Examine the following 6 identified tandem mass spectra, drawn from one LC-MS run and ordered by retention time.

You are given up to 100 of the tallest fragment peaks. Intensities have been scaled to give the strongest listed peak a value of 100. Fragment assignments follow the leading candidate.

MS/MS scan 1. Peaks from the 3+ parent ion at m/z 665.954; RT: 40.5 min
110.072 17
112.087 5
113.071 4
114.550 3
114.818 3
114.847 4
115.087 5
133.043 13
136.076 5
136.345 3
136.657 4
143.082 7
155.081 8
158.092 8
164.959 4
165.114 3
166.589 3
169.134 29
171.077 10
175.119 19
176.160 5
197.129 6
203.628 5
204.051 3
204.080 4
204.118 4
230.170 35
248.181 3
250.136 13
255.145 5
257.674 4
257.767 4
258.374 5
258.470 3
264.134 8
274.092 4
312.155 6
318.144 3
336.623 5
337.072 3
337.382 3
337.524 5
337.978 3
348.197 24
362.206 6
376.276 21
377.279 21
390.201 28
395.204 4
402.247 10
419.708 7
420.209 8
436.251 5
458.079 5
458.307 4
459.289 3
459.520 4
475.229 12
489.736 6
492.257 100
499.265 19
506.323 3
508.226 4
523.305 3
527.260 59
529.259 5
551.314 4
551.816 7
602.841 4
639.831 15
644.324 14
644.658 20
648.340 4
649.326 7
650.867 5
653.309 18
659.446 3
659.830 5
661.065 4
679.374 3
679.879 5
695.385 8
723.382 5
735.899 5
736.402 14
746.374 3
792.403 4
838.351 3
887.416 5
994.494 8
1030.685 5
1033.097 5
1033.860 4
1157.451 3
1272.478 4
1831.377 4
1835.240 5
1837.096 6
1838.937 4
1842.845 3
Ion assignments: y1 at 175.12, y3 at 395.20, y4 at 492.26, y7 at 838.35, b1 at 390.20, b2 at 527.26, b2++ at 264.13, b4 at 723.38, b5++ at 419.71, y1-NH3 at 158.09, y4-NH3 at 475.23, b7-H2O++ at 489.74, a1 at 362.21, a2 at 499.27, a4 at 695.39, PVD internal at 312.16, PGY internal at 318.14, immonium H at 110.07, immonium R-NH3 at 112.09, immonium C(cam) at 133.04, immonium Y at 136.08, intact tag at 230.17, b5++ isotope at 420.21
Leading candidate: [TMT6plex]-C[Carbamidomethyl]HPVDGTC[Carbamidomethyl]AC[Carbamidomethyl]DPGYR via the M+2 peak 99%
Monoisotopic mass: 1992.8443 Da; Cleavages seen: 8 of 14; Source protein: Scavenger receptor class F member 2 (Scarf2, P59222)

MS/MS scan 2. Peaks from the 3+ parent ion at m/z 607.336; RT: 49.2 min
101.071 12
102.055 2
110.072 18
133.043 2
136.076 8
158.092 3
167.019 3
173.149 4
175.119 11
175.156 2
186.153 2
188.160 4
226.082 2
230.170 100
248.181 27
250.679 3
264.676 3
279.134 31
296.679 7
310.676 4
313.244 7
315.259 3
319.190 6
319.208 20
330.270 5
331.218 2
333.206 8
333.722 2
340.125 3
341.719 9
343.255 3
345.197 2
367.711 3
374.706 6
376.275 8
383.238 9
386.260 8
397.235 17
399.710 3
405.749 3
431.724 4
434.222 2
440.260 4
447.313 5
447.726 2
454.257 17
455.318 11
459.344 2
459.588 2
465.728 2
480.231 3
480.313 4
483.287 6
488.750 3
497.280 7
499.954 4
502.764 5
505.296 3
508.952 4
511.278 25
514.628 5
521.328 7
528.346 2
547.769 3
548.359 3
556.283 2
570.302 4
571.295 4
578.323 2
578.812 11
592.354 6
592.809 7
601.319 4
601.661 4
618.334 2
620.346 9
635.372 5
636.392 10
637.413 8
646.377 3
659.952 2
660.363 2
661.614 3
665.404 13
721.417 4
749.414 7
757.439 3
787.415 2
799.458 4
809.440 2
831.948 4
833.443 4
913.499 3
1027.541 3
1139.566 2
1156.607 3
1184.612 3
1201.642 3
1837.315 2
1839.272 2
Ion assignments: y2 at 279.13, y3 at 636.39, y4 at 799.46, y5 at 913.50, y6 at 1027.54, b3 at 528.35, b3++ at 264.68, b4 at 665.40, b4++ at 333.21, b5++ at 397.24, b6++ at 454.26, b7++ at 511.28, b8 at 1184.61, b8++ at 592.81, b7-NH3++ at 502.76, a4 at 637.41, precursor-NH3+++ at 601.66, NYK[TMT6plex] internal at 635.37, NNYK[TMT6plex] internal at 749.41, immonium Q at 101.07, immonium H at 110.07, immonium Y at 136.08, intact tag at 230.17
Leading candidate: [TMT6plex]-R[Dimethyl]GGHQNNYK[TMT6plex]PY 85% / other 15%
Monoisotopic mass: 1818.9895 Da; Cleavages seen: 7 of 10; Source protein: Heterogeneous nuclear ribonucleoprotein A/B (Hnrnpab, Q99020)

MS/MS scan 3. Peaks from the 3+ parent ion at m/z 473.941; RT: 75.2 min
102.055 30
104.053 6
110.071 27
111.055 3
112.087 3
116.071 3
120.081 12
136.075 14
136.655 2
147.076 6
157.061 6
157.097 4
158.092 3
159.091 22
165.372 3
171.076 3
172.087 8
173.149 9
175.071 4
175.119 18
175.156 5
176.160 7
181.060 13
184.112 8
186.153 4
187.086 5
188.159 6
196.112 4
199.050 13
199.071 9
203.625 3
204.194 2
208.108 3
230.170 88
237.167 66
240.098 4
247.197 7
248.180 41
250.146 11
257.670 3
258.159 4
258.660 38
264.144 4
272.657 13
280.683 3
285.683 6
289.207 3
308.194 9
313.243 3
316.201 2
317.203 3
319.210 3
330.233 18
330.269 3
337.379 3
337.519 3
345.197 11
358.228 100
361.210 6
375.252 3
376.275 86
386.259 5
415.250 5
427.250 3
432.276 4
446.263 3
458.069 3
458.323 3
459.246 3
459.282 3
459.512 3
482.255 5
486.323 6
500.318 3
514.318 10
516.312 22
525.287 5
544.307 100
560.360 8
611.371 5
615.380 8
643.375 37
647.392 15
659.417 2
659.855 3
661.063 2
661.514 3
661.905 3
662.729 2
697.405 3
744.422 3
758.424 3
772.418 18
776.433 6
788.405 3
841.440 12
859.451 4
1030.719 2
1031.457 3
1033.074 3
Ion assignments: y1 at 376.28, y2++ at 237.17, y3 at 560.36, y3++ at 280.68, y4 at 647.39, y5 at 776.43, b1 at 358.23, b2 at 544.31, b3 at 643.38, b4 at 772.42, b5 at 859.45, y5-H2O at 758.42, b5-H2O at 841.44, a1 at 330.23, a2 at 516.31, a3 at 615.38, a4 at 744.42, SS-CO internal at 147.08, SS-H2O internal at 157.06, SS internal at 175.07, immonium E at 102.06, immonium W at 159.09, intact tag at 230.17
Leading candidate: [TMT6plex]-QWVESSPK[TMT6plex] via the M+1 peak 99%
Monoisotopic mass: 1417.7971 Da; Cleavages seen: 7 of 7; Source protein: Tensin-3 (Tns3, Q5SSZ5)

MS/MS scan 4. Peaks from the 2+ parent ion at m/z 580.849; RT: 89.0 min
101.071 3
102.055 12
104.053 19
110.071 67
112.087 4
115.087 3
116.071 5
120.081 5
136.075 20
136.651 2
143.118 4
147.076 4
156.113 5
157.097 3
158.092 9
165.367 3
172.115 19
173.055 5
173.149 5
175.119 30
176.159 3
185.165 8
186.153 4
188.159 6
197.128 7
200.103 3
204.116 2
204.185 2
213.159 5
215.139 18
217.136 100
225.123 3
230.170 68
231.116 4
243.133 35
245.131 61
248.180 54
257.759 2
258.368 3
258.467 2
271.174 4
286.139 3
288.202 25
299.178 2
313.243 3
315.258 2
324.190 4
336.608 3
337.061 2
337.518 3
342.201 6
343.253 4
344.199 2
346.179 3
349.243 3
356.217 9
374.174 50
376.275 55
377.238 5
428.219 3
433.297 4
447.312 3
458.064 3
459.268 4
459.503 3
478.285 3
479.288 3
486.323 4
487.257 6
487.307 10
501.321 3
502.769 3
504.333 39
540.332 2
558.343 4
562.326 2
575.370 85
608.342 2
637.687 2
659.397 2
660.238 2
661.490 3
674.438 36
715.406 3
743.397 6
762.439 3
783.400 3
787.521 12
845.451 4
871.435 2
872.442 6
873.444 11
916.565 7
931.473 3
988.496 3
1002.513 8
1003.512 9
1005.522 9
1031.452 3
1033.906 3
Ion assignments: y1 at 376.28, y2 at 504.33, y3 at 575.37, y4 at 674.44, y5 at 787.52, y6 at 916.57, b2 at 245.13, b3 at 374.17, b4 at 487.26, y2-H2O at 486.32, y2-NH3 at 487.31, y3-NH3 at 558.34, a2 at 217.14, a3 at 346.18, LV-CO internal at 185.17, AQ internal at 200.10, LV internal at 213.16, LE-CO internal at 215.14, LE-H2O internal at 225.12, LE internal at 243.13, ELV-H2O internal at 324.19, ELV internal at 342.20, LEL internal at 356.22, immonium Q at 101.07, immonium E at 102.06, immonium M at 104.05, intact tag at 230.17
Leading candidate: MLELVAQK[TMT6plex] 99%
Monoisotopic mass: 1159.6838 Da; Cleavages seen: 6 of 7; Source protein: UBX domain-containing protein 1 (Ubxn1, Q922Y1)

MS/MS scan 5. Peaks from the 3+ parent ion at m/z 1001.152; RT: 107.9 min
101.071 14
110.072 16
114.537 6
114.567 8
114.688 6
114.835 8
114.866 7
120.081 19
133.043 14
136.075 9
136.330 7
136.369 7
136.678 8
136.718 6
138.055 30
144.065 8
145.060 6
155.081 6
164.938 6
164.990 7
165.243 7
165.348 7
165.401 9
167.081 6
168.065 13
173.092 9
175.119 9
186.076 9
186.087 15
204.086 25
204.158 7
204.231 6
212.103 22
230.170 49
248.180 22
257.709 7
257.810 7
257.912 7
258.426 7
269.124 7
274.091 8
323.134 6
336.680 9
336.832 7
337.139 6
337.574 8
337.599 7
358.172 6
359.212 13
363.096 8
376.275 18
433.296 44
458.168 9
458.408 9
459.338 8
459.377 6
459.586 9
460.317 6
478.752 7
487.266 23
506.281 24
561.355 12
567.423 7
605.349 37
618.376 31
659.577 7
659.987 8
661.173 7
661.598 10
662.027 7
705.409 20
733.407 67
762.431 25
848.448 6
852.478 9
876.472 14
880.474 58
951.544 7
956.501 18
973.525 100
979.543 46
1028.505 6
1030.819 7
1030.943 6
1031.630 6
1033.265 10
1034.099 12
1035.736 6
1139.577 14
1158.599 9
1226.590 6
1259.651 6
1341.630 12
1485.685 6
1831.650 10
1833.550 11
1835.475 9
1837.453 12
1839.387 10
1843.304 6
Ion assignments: y1 at 376.28, y2 at 433.30, y3 at 561.36, y4 at 618.38, y5 at 705.41, y6 at 762.43, y7 at 876.47, y8 at 973.53, y8++ at 487.27, y10 at 1158.60, y11 at 1259.65, b1 at 359.21, b2 at 506.28, b3 at 605.35, b4 at 733.41, b5 at 880.47, b6 at 979.54, b7 at 1139.58, b9 at 1341.63, b11 at 1485.69, y8-NH3 at 956.50, y8-NH3++ at 478.75, a5 at 852.48, a6 at 951.54, GS internal at 145.06, AT-H2O internal at 155.08, AT internal at 173.09, GQ internal at 186.09, PN internal at 212.10, PNG internal at 269.12, GQAT internal at 358.17, C[Carbamidomethyl]SD internal at 363.10, immonium Q at 101.07, immonium F at 120.08, immonium C(cam) at 133.04, intact tag at 230.17
Leading candidate: [TMT6plex]-EFVQFVC[Carbamidomethyl]SDGSGQATGQPNGSGQGK[TMT6plex] via the M+1 peak 95%
Monoisotopic mass: 2999.4449 Da; Cleavages seen: 19 of 24; Source protein: Nuclear factor 1 X-type (Nfix, P70257)

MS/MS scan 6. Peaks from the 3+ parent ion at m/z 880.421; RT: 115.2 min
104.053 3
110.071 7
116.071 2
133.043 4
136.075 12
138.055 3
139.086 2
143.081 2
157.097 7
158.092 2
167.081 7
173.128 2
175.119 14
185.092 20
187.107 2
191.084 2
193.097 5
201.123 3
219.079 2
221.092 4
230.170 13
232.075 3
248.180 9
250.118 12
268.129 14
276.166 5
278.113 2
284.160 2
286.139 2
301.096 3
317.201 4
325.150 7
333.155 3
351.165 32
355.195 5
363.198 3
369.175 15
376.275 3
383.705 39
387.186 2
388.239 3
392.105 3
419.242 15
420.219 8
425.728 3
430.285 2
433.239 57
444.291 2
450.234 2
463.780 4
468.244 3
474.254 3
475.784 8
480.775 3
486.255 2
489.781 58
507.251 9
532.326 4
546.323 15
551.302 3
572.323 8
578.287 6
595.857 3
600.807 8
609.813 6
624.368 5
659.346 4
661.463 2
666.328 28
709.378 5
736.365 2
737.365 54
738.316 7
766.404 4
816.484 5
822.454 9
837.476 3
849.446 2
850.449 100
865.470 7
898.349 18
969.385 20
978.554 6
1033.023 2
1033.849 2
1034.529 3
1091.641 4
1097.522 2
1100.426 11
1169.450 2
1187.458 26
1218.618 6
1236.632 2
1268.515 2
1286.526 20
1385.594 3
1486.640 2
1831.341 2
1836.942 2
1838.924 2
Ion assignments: y1 at 175.12, y2 at 276.17, y3 at 363.20, y4 at 420.22, y5 at 507.25, y6 at 578.29, y7 at 738.32, y8 at 898.35, y9 at 969.39, y10 at 1100.43, y11 at 1187.46, y12 at 1286.53, y13 at 1385.59, y14 at 1486.64, b1 at 317.20, b2 at 388.24, b3 at 551.30, b4 at 666.33, b5 at 737.37, b6 at 850.45, y1-NH3 at 158.09, y11-H2O at 1169.45, y12-H2O at 1268.52, a6 at 822.45, TV-CO internal at 173.13, VS internal at 187.11, SM-CO internal at 191.08, TV internal at 201.12, SM internal at 219.08, AC[Carbamidomethyl] internal at 232.08, AC[Carbamidomethyl]C[Carbamidomethyl] internal at 392.11, immonium M at 104.05, immonium C(cam) at 133.04, immonium Y at 136.08, intact tag at 230.17
Leading candidate: [TMT6plex]-SAYDALP[Oxidation]STTVVSMAC[Carbamidomethyl]C[Carbamidomethyl]ASGSTR via the M+2 peak 90%
Monoisotopic mass: 2636.2083 Da; Cleavages seen: 20 of 22; Source protein: Glycogen debranching enzyme (Agl, F8VPN4)

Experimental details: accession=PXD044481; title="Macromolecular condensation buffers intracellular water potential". The origin of the sample is Mus musculus. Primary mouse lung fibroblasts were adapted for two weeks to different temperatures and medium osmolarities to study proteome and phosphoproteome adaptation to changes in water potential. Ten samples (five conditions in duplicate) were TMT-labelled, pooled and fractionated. Conditions of this sample: material: primary lung fibroblasts; tmt channels: control, hypoosmotic, hyperosmotic, low temperature, high temperature (duplicates) mixed in one run. Digestion protease: trypsin. The mass spectrometer used was Q Exactive, with HCD as the fragmentation method.